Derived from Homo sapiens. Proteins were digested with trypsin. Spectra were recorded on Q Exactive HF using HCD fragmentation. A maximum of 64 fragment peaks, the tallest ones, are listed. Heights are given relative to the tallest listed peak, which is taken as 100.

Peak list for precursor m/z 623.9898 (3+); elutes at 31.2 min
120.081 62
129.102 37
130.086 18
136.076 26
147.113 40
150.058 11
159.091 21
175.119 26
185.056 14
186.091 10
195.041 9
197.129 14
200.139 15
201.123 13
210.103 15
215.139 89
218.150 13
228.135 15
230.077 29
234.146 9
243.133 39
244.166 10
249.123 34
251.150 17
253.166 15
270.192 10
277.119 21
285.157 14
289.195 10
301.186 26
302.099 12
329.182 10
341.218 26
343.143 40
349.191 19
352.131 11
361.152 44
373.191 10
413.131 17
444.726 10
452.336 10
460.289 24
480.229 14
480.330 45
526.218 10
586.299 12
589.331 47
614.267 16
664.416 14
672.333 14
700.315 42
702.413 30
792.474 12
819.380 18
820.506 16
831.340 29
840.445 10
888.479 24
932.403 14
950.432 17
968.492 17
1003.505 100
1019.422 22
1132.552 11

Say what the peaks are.
imm. F 120.081
b4 480.330
y1 147.113
y1-H2O 129.102
b3-H2O^2 175.119
y6 819.380
y1-NH3 130.086
y7 950.432
b2-NH3 253.166
b6 664.416
b7 792.474
b5^2 289.195
b2 270.192
a4 452.336

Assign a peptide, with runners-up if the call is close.
IRPLPSQQMFEHMQK
How sure: 0.99

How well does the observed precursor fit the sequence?
Theoretical m/z = 623.9869, thus error = +4.6 ppm.

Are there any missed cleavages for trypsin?
Count: 0.